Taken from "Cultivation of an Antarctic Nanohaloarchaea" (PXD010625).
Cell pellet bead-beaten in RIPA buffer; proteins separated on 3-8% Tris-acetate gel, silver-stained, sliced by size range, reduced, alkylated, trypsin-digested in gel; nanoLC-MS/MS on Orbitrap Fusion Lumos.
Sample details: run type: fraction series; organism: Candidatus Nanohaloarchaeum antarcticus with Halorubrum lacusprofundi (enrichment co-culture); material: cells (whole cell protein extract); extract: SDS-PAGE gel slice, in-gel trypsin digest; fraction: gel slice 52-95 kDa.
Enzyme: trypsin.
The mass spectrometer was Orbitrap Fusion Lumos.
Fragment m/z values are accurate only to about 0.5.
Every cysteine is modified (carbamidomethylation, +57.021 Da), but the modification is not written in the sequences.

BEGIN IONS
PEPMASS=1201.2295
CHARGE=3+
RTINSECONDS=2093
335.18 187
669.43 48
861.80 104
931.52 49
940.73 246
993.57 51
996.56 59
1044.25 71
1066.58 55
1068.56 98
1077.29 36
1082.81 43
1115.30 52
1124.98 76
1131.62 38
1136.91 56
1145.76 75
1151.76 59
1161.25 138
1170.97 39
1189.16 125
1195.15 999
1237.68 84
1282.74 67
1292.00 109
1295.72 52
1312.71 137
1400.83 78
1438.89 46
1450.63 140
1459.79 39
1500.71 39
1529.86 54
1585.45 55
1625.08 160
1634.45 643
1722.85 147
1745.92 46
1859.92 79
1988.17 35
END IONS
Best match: ETLELVGYDFDRGRLDVSSHPFTAGNQFDCR
Reliability: strong
Mods: only the fixed ones
Formula: C156H233N45O52S
Share of listed intensity explained: 72%
Bonds covered: 10 of 30
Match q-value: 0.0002
Ion assignments: y2 +CR at 335.18 | y9 at 1068.56 | y11 +PF at 1312.71 | y15 at 1722.85 | y19 2+ at 1082.81 | y22 2+ +FDR at 1292.00 | y27 3+ at 1044.25 | y29 3+ +LE at 1124.98 | b11 at 1282.74 | b12 +R at 1438.89 | b16 2+ at 940.73 | b19 2+ +VSS at 1077.29 | b20 2+ +H at 1145.76 | b29 2+ at 1634.45 | y11-NH3 at 1295.72 | y20-H2O 2+ at 1151.76 | b16-H2O 2+ at 931.52 | y22 3+ or y15 2+ at 861.80 | y25-H2O 2+ or y25-NH3 2+ at 1450.63 | precursor-H2O 3+ at 1195.15